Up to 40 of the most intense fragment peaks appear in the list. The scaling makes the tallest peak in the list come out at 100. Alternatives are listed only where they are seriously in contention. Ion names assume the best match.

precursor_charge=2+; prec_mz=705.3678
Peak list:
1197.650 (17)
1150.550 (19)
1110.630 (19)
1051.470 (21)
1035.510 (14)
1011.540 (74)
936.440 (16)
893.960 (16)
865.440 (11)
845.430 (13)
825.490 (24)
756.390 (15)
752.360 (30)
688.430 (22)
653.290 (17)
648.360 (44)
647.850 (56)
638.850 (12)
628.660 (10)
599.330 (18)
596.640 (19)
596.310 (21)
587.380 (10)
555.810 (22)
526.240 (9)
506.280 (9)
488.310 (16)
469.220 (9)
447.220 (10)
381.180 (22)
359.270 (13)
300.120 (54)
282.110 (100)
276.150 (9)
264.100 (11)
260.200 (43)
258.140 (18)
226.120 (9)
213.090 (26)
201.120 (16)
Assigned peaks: 260.200 (y2), 359.270 (y3), 488.310 (y4), 587.380 (y5), 688.430 (y6), 825.490 (y7), 1011.540 (y9), 506.280 (y9^2), 1110.630 (y10), 555.810 (y10^2), 1197.650 (y11), 599.330 (y11^2), 647.850 (y12^2), 213.090 (b2), 300.120 (b3), 1051.470 (b10), 526.240 (b10^2), 1150.550 (b11), 638.850 (y12-H2O^2), 282.110 (b3-H2O), 381.180 (b4-H2O)
ID: DPSVGEHTVEVLK
Probability correct: 0.99
Could also be: none
Molecular formula: C61H100N16O22
Calculated mass: 1408.7198 Da
Precursor error: +0.9 ppm
Share of listed intensity explained: 66%
Cleavages seen: 10 of 12
Protein: Alpha-methylacyl-CoA racemase (Amacr, P70473)
Taxon: Rattus norvegicus
Measured neutral mass: 1408.721 Da

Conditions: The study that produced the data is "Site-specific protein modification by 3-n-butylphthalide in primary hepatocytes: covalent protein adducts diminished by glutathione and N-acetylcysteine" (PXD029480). Sampled organism(s): Rattus norvegicus. The peptides result from digestion with trypsin. The experiment used Q Exactive HF-X as its mass spectrometer.